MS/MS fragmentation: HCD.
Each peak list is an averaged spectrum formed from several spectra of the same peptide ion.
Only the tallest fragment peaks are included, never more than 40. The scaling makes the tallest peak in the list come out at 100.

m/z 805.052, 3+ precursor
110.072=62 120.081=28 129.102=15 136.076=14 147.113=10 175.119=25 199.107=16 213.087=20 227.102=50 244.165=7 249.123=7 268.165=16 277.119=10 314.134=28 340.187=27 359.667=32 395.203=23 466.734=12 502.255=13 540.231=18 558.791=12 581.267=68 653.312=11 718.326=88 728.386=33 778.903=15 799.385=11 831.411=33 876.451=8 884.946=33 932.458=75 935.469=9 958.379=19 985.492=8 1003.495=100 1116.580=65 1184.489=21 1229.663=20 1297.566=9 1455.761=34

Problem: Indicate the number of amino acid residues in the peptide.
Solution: 21 residues.

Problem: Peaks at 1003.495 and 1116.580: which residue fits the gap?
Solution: The separation is 113.085, consistent with leucine or isoleucine (L/I) at residue mass 113.084.

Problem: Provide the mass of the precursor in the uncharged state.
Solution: Neutral mass = 3 × (m/z − 1.00728) = 2412.134 Da.

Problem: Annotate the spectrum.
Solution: immonium H (110.07); immonium F (120.08); immonium Y (136.08); y1 (175.12); internal-TP (199.11); internal-PD (213.09); internal-PE (227.10); internal-FE-28 (249.12); internal-FE (277.12); internal-TPD (314.13); internal-PEI (340.19); y6^2 (359.67); y3 (395.20); y8^2 (466.73); y9^2 (502.26); internal-PDTPE (540.23); y10^2 (558.79); y5 (581.27); internal-PDTPEI (653.31); y6 (718.33); y13^2 (728.39); y14^2 (778.90); y7 (831.41); y16^2 (884.95); y8 (932.46); y17^2 (935.47); y9-18 (985.49); y9 (1003.50); y10 (1116.58); b10 (1184.49); y11 (1229.66); b11 (1297.57); y13 (1455.76)

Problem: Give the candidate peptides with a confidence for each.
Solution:
1. (+43.01)-HFESTPDTPEIIATIHGEGYR 0.99

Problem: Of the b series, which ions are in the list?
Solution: b10 and b11.

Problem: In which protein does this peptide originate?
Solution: Aerobic respiration control protein ArcA (arcA, P0A9Q1), residues 211 to 231.

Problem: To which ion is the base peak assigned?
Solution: The peak at m/z 1003.495 is the ion y9, which here means the last 9 residues (ATIHGEGYR), charge 1+.